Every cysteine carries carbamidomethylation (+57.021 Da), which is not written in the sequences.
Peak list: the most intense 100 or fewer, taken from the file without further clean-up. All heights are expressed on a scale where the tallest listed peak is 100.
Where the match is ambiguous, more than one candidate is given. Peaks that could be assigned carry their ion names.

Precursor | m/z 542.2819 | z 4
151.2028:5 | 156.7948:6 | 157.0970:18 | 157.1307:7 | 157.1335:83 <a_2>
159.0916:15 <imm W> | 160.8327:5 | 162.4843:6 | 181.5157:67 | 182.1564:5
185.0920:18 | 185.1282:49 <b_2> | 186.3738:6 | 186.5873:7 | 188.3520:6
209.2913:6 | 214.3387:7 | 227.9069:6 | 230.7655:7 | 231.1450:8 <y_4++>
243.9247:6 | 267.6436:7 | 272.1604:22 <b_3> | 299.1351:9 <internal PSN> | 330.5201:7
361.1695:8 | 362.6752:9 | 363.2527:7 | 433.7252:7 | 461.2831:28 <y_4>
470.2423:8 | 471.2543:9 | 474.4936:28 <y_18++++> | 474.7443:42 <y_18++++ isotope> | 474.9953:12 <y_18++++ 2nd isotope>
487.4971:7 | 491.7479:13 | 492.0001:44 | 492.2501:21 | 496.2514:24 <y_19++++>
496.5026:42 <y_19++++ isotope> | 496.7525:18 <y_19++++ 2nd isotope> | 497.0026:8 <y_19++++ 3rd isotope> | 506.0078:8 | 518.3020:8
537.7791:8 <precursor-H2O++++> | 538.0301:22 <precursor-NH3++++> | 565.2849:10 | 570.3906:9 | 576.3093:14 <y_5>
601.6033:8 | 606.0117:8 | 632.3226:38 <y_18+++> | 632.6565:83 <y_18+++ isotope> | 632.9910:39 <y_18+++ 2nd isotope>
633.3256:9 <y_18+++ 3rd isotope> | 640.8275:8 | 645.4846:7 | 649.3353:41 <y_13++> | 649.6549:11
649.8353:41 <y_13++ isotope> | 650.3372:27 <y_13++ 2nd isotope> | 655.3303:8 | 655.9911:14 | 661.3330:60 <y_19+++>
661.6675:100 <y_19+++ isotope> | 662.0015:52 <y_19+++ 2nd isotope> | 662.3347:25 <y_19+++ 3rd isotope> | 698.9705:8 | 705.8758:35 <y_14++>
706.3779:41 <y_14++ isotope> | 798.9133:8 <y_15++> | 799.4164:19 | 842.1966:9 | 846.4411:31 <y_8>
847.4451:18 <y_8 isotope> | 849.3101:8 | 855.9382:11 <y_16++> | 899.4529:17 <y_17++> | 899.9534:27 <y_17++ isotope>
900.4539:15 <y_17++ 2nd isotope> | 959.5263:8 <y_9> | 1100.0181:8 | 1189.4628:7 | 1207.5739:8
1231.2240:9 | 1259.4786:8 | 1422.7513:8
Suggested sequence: ALSPSNWLGSGHLGNVDTGKR
P(correct): 0.99
Competing matches: none
Modified residues: none
Theoretical neutral mass: 2165.0978 Da
Intensity explained: 69%
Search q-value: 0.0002
From protein: PAS domain-containing protein (CHLRE_17g708000v5, A0A2K3CPE2)
Residues whose order the peaks leave open: A1-L2, G9-H12, G14-V16, T18-R21

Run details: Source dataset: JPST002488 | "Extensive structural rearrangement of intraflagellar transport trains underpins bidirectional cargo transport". This sample is of Chlamydomonas reinhardtii origin. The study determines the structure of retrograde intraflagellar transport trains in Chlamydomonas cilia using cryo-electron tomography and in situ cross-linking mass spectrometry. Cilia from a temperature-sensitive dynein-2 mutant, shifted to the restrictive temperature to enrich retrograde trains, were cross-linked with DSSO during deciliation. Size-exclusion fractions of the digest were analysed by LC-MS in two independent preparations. Sample details: strain: CC-4422 (dhc1b-3, mt+); genotype: dhc1b-3 temperature-sensitive dynein-2 heavy chain mutant; material: cilia; treatment: 34 °C for 10 hours, in situ DSSO cross-linking; medium: Tris-acetate-phosphate (TAP); extract: DSSO cross-linked peptides, size exclusion chromatography fraction; fraction: SEC C4. enzyme=trypsin. The instrument in this experiment was Orbitrap Eclipse.